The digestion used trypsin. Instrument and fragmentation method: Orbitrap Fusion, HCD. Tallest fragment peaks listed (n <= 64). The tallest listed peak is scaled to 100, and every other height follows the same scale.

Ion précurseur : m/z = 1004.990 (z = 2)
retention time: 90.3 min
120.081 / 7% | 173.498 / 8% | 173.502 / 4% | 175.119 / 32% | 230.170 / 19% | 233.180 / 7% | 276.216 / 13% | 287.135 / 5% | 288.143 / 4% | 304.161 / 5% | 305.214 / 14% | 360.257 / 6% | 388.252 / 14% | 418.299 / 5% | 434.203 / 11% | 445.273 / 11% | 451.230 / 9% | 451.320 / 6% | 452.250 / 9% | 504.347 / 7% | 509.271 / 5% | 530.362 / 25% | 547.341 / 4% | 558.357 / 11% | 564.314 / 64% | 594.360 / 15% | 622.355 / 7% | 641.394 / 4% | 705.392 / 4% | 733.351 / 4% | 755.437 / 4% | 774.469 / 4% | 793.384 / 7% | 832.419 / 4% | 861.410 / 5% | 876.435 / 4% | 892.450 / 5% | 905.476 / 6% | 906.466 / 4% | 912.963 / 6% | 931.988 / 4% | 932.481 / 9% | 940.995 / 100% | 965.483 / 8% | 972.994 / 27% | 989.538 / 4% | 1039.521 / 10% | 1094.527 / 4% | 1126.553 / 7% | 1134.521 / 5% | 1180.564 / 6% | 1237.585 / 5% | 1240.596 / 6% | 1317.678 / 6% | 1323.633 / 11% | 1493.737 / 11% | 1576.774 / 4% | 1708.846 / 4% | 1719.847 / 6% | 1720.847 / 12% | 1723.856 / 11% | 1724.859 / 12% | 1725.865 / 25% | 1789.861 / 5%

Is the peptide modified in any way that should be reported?
Yes. Modification(s): a TMTpro tag on the N-terminus, oxidation on M1 and oxidation on M4.

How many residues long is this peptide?
Its length is 14 residues.

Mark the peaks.
120.081 is imm(F), 175.119 is y1, 287.135 is y2-17, 304.161 is y2, 305.214 is whole tag, 434.203 is y3-17, 445.273 is b2-64, 451.230 is y3, 452.250 is b1, 509.271 is b2, 558.357 is b3-64, 564.314 is y4, 594.360 is a3, 622.355 is b3, 705.392 is b4-64, 793.384 is y6, 892.450 is y7, 906.466 is b6-64, 972.994 is prec-64^2, 1039.521 is y8, 1126.553 is y9, 1240.596 is y10, 1323.633 is y11-64, 1493.737 is y13-64

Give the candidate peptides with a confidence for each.
(tmtpro)-M(ox)GIM(ox)NSFVNDIFER, almost certain

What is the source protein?
Histone H2B type 1 (Q00715), residues 60 to 73; number of other genes with the same peptide: 17.

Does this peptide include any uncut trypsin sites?
Missed cleavages: none.

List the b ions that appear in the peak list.
b1, b2 and b3.